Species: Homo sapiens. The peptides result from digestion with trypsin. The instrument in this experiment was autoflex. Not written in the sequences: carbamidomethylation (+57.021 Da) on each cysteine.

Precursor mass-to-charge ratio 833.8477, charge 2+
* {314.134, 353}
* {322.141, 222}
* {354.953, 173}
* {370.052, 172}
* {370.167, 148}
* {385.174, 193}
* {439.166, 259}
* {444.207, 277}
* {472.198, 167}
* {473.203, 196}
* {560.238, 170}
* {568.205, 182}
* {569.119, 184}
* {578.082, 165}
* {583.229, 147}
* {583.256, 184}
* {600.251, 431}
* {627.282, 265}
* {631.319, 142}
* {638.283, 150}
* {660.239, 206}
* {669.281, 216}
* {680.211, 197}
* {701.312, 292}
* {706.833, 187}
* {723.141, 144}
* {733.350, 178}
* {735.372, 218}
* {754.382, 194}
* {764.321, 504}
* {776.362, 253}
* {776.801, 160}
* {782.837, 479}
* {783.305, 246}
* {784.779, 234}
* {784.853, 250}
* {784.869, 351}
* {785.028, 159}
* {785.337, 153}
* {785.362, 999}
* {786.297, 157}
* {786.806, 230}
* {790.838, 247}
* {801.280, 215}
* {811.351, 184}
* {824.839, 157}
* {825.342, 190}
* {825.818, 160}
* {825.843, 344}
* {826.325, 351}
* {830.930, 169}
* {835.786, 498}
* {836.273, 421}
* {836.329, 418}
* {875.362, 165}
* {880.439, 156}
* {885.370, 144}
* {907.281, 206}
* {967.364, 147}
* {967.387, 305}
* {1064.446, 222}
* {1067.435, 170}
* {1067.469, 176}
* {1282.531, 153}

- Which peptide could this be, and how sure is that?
  SPEASQTDSPVES[Phospho]PR
Probability: 98%

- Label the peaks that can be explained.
  439.166 y3, 568.205 y4, 764.321 y6, 1067.435 y9, 1282.531 y11, 314.134 b3, 385.174 b4, 472.198 b5, 600.251 b6, 701.312 b7, 583.229 b6-17, 885.370 b9-18, 444.207 a5, 784.869 precursor-98^2+, 824.839 precursor-18^2+, 825.342 precursor-17^2+, 825.843 precursor-17^2+ 13C

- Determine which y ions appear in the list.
  y3, y4, y6, y9 and y11.

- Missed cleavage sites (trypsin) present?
  Zero.